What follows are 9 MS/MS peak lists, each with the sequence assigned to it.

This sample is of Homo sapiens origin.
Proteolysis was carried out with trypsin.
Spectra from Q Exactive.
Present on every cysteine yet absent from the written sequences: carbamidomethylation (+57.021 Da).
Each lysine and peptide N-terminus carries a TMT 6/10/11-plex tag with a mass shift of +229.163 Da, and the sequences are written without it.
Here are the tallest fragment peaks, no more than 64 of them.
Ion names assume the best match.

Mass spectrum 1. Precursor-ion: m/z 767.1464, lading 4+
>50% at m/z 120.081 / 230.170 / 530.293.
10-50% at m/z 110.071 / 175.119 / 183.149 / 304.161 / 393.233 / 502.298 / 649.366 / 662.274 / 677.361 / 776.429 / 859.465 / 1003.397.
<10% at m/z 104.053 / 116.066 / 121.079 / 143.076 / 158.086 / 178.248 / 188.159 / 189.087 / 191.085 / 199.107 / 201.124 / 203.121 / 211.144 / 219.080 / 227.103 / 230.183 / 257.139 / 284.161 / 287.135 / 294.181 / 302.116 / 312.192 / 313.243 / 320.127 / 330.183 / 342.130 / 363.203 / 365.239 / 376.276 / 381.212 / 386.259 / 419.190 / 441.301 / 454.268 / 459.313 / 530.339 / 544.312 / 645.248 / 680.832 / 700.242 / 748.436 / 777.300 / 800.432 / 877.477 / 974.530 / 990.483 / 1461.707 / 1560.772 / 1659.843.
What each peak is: [(175.119, "y(1) +R"), (304.161, "y(2) +E"), (419.190, "y(3) +D"), (662.274, "y(5) +NE"), (777.300, "y(6) +D"), (1003.397, "y(8) +PE"), (680.832, "y(9)++ +K"), (1461.707, "y(10) +T"), (1560.772, "y(11) +V"), (1659.843, "y(12) +V"), (393.233, "b(1) +Y"), (530.293, "b(2) +H"), (677.361, "b(3) +F"), (776.429, "b(4) +V"), (877.477, "b(5) +T"), (974.530, "b(6) +P"), (544.312, "b(7)++ +L"), (287.135, "y(2)-NH3"), (645.248, "y(5)-NH3"), (330.183, "b(3)-H2O++"), (859.465, "b(5)-H2O"), (365.239, "a(1)"), (502.298, "a(2)"), (649.366, "a(3)"), (748.436, "a(4)"), (183.149, "PL-CO internal"), (189.087, "TS internal"), (191.085, "SM-CO internal"), (199.107, "TP internal"), (201.124, "VT internal"), (211.144, "PL internal"), (219.080, "SM internal"), (227.103, "PE internal"), (294.181, "TPL-H2O internal"), (302.116, "TSM-H2O internal"), (312.192, "TPL internal"), (320.127, "TSM internal"), (342.130, "PED internal"), (441.301, "TK-H2O internal"), (459.313, "TK internal"), (700.242, "PEDNED internal"), (104.053, "M immonium"), (110.071, "H immonium"), (120.081, "F immonium"), (230.170, "tag ion")]
Possible sequences:
1) YHFVTPLTSMVVTKPEDNEDER (99%)
Explained intensity: 91%
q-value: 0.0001
Order not shown by the fragments: T8-M10, P15-E16, N18-E19

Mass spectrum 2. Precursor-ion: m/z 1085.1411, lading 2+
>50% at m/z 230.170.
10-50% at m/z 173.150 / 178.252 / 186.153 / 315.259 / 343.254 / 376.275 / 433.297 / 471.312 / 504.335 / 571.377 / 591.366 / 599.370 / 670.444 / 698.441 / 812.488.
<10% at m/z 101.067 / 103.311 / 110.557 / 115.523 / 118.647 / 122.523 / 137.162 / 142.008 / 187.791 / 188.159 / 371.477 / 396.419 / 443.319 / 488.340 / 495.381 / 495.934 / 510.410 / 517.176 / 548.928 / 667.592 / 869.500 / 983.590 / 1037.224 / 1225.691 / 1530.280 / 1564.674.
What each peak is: [(376.275, "y(1) +K"), (433.297, "y(2) +G"), (504.335, "y(3) +A"), (591.366, "y(4) +S"), (343.254, "b(1) +L"), (471.312, "b(2) +Q"), (599.370, "b(3) +Q"), (698.441, "b(4) +V"), (812.488, "b(5) +N"), (869.500, "b(6) +G"), (315.259, "a(1)"), (443.319, "a(2)"), (571.377, "a(3)"), (670.444, "a(4)"), (230.170, "tag ion")]
Possible sequences:
1) LQQVNGLGQGLIQSAGK (99%)
Explained intensity: 66%
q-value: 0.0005
Order not shown by the fragments: L7-Q13

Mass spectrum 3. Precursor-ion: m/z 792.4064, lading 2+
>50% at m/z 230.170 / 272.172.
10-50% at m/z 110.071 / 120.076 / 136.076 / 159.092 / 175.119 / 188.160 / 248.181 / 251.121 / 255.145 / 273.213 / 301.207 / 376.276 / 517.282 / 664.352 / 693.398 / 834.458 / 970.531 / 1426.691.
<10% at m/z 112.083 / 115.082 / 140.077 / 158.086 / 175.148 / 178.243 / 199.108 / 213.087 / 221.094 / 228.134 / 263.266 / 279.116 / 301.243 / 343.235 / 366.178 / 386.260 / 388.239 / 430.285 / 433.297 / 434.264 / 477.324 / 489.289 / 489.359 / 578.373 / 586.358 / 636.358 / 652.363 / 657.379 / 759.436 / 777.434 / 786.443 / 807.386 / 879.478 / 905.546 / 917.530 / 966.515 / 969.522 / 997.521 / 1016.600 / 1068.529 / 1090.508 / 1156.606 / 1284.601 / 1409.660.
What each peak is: [(175.119, "y(1) +R"), (272.172, "y(2) +P"), (807.386, "y(6)"), (301.207, "b(1) +A"), (388.239, "b(2) +S"), (517.282, "b(3) +E"), (664.352, "b(4) +F"), (777.434, "b(5) +L"), (834.458, "b(6) +G"), (997.521, "b(7) +Y"), (255.145, "y(2)-NH3"), (273.213, "a(1)"), (489.289, "a(3)"), (636.358, "a(4)"), (969.522, "a(7)"), (136.076, "Y immonium"), (159.092, "W immonium"), (230.170, "tag ion")]
Possible sequences:
1) ASEFLGYWEPR (99%)
Explained intensity: 53%
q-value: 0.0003
Order not shown by the fragments: W8-E9

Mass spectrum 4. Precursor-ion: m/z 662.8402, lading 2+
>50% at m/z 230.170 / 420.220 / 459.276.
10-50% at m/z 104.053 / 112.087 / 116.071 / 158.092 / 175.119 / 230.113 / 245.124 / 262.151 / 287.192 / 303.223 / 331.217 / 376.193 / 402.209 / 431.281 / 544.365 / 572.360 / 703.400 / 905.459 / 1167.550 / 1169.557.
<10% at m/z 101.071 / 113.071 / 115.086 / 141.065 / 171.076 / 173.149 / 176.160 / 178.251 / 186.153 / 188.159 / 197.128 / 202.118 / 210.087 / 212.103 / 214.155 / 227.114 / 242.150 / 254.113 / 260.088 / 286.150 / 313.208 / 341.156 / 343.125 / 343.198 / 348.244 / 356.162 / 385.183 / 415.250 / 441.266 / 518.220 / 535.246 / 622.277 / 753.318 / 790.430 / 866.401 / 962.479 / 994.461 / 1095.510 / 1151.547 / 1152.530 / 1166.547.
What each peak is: [(175.119, "y(1) +R"), (262.151, "y(2) +S"), (420.220, "y(4) +GT"), (535.246, "y(5) +D"), (622.277, "y(6) +S"), (753.318, "y(7) +M"), (866.401, "y(8) +L"), (994.461, "y(9) +Q"), (331.217, "b(1) +T"), (459.276, "b(2) +Q"), (572.360, "b(3) +L"), (703.400, "b(4) +M"), (790.430, "b(5) +S"), (905.459, "b(6) +D"), (962.479, "b(7) +G"), (158.092, "y(1)-NH3"), (245.124, "y(2)-NH3"), (402.209, "y(4)-H2O"), (518.220, "y(5)-NH3"), (441.266, "b(2)-H2O"), (303.223, "a(1)"), (431.281, "a(2)"), (544.365, "a(3)"), (214.155, "QL-CO internal"), (242.150, "QL internal"), (260.088, "SDG internal"), (101.071, "Q immonium"), (104.053, "M immonium"), (112.087, "R-NH3 immonium"), (230.170, "tag ion")]
Possible sequences:
1) TQLMSDGTSR (99%)
Explained intensity: 72%
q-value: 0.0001
Order not shown by the fragments: none

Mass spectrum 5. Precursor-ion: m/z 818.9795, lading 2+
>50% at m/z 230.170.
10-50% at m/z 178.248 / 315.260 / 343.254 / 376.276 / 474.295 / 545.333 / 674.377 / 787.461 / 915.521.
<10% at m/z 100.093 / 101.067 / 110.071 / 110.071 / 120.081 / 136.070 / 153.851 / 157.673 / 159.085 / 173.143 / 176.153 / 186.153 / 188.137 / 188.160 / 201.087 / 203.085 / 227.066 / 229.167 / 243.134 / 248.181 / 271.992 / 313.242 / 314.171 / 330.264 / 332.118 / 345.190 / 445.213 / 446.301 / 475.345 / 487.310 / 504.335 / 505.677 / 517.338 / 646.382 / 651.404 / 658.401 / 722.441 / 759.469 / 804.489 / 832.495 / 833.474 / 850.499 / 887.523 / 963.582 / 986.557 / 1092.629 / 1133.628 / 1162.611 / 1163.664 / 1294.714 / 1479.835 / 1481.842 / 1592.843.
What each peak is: [(376.276, "y(1) +K"), (504.335, "y(2) +Q"), (651.404, "y(3) +F"), (722.441, "y(4) +A"), (850.499, "y(5) +Q"), (963.582, "y(6) +L"), (1092.629, "y(7) +E"), (1163.664, "y(8) +A"), (1294.714, "y(9) +M"), (343.254, "b(1) +I"), (474.295, "b(2) +M"), (545.333, "b(3) +A"), (674.377, "b(4) +E"), (787.461, "b(5) +L"), (915.521, "b(6) +Q"), (986.557, "b(7) +A"), (1133.628, "b(8) +F"), (487.310, "y(2)-NH3"), (833.474, "y(5)-NH3"), (315.260, "a(1)"), (446.301, "a(2)"), (517.338, "a(3)"), (646.382, "a(4)"), (759.469, "a(5)"), (887.523, "a(6)"), (201.087, "AE internal"), (203.085, "MA internal"), (243.134, "EL internal"), (314.171, "AEL internal"), (445.213, "MAEL internal"), (120.081, "F immonium"), (230.170, "tag ion")]
Possible sequences:
1) IMAELQAFQK (99%)
Explained intensity: 75%
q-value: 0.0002
Order not shown by the fragments: none

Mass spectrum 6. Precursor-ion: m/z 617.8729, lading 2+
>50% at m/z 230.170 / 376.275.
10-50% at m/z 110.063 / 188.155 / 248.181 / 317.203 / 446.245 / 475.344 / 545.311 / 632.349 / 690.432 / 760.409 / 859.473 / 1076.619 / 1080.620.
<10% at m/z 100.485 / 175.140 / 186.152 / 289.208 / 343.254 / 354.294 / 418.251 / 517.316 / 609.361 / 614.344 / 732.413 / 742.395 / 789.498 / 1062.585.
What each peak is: [(376.275, "y(1) +K"), (475.344, "y(2) +V"), (690.432, "y(4) +SQ"), (789.498, "y(5) +V"), (317.203, "b(1) +S"), (446.245, "b(2) +E"), (545.311, "b(3) +V"), (632.349, "b(4) +S"), (760.409, "b(5) +Q"), (859.473, "b(6) +V"), (614.344, "b(4)-H2O"), (742.395, "b(5)-H2O"), (289.208, "a(1)"), (418.251, "a(2)"), (517.316, "a(3)"), (732.413, "a(5)"), (609.361, "precursor-NH3++"), (230.170, "tag ion")]
Possible sequences:
1) SEVSQVK (99%)
Explained intensity: 77%
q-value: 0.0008
Order not shown by the fragments: none

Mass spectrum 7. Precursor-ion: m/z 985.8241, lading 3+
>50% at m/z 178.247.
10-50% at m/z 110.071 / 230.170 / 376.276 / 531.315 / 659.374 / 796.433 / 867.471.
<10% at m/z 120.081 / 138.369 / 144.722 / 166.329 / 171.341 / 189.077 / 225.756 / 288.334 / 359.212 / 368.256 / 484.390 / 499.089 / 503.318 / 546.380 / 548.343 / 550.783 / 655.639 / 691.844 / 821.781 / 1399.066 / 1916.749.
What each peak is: [(376.276, "y(1) +K"), (546.380, "y(3) +GL"), (531.315, "b(3) +MGI"), (659.374, "b(4) +Q"), (796.433, "b(5) +H"), (867.471, "b(6) +A"), (503.318, "a(3)"), (110.071, "H immonium"), (120.081, "F immonium"), (230.170, "tag ion")]
Possible sequences:
1) MGIQHAYSENADFSGLTEDNGLK (90%)
Explained intensity: 46%
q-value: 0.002
Order not shown by the fragments: M1-I3, Y7-N20, G21-L22

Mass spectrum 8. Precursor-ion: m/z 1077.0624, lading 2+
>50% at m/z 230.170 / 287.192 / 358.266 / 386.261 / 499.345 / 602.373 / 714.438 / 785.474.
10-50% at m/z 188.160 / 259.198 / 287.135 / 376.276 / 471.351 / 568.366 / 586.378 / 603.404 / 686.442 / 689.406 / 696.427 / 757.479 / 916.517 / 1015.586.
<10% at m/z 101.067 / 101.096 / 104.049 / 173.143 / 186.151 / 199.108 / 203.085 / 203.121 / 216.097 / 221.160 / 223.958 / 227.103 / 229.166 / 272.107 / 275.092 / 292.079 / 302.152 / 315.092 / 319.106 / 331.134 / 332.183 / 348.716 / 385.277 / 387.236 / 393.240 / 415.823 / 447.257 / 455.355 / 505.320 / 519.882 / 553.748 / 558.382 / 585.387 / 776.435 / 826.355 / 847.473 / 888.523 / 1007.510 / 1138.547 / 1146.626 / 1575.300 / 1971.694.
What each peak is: [(376.276, "y(1) +K"), (505.320, "y(2) +E"), (602.373, "y(3) +P"), (689.406, "y(4) +S"), (776.435, "y(5) +S"), (847.473, "y(6) +A"), (1007.510, "y(7) +C"), (1138.547, "y(8) +M"), (287.192, "b(1) +G"), (386.261, "b(2) +V"), (499.345, "b(3) +L"), (586.378, "b(4) +S"), (714.438, "b(5) +Q"), (785.474, "b(6) +A"), (916.517, "b(7) +M"), (1015.586, "b(8) +V"), (1146.626, "b(9) +M"), (568.366, "b(4)-H2O"), (696.427, "b(5)-H2O"), (259.198, "a(1)"), (358.266, "a(2)"), (471.351, "a(3)"), (558.382, "a(4)"), (686.442, "a(5)"), (757.479, "a(6)"), (888.523, "a(7)"), (199.108, "PE-CO internal"), (203.085, "AM internal"), (216.097, "SQ internal"), (227.103, "PE internal"), (287.135, "SQA internal"), (292.079, "MC internal"), (302.152, "AMV internal"), (319.106, "CAS internal"), (230.170, "tag ion")]
Possible sequences:
1) GVLSQAMVMCASSPEK (99%)
Explained intensity: 87%
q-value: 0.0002
Order not shown by the fragments: none

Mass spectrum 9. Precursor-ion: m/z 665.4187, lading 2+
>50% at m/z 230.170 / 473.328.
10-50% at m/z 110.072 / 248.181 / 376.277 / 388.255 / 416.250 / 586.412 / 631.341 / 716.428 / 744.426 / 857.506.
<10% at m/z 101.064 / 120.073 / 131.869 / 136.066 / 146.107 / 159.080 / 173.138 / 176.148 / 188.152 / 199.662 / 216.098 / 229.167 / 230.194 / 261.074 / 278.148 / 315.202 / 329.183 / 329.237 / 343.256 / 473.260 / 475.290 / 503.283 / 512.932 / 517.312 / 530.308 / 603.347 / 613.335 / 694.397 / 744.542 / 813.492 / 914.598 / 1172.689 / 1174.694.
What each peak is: [(376.277, "y(1) +K"), (473.328, "y(2) +P"), (586.412, "y(3) +I"), (416.250, "b(1) +W"), (503.283, "b(2) +S"), (631.341, "b(3) +Q"), (744.426, "b(4) +I"), (857.506, "b(5) +I"), (613.335, "b(3)-H2O"), (388.255, "a(1)"), (475.290, "a(2)"), (603.347, "a(3)"), (716.428, "a(4)"), (216.098, "SQ internal"), (329.183, "SQI internal"), (230.170, "tag ion")]
Possible sequences:
1) WSQIIPK (99%)
Explained intensity: 76%
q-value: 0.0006
Order not shown by the fragments: none